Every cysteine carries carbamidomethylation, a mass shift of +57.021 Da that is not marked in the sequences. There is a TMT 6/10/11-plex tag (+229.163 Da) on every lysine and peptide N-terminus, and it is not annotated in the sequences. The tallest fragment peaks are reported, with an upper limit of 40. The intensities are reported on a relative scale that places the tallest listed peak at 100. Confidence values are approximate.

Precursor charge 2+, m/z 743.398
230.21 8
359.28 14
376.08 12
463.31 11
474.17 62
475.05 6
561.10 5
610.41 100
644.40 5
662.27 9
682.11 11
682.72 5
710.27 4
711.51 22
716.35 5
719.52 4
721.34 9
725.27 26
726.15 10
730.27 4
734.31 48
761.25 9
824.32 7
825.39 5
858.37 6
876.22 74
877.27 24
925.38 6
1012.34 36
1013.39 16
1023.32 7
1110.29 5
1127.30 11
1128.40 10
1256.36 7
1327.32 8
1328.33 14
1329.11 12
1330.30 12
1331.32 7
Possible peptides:
- EN(+0.98)STVDFSK (confident, 99%)
Chemical formula: C59[13C]8H106N12[15N]2O23 | Calculated mass: 1484.7764 Da | Bonds covered: 8 of 8
Ion assignments:
359.28,b1 or y1-NH3
376.08,y1
463.31,y2 or y6(2+)
474.17,b2
475.05,b2 iso1
561.10,b3
610.41,y3
644.40,b4-H2O
662.27,b4
725.27,y4
726.15,y4 iso1
734.31,precursor-H2O(2+)
761.25,b5
824.32,y5
858.37,b6-H2O
876.22,b6
877.27,b6 iso1
925.38,y6
1012.34,y7
1013.39,y7 iso1
1023.32,b7
1127.30,y8
1128.40,y8 iso1

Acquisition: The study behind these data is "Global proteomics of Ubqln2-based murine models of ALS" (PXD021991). Species in the dataset: Homo sapiens and Mus musculus. The sample: material: hippocampus; tmt channels: Ubqln2 knockout and wild type littermates mixed; method: TMT10-plex SPS-MS3, Orbitrap Fusion; fraction: 9. Cleavage enzyme: trypsin. Dissociation method: CID. MS2 resolution: low (0.5 m/z tolerance).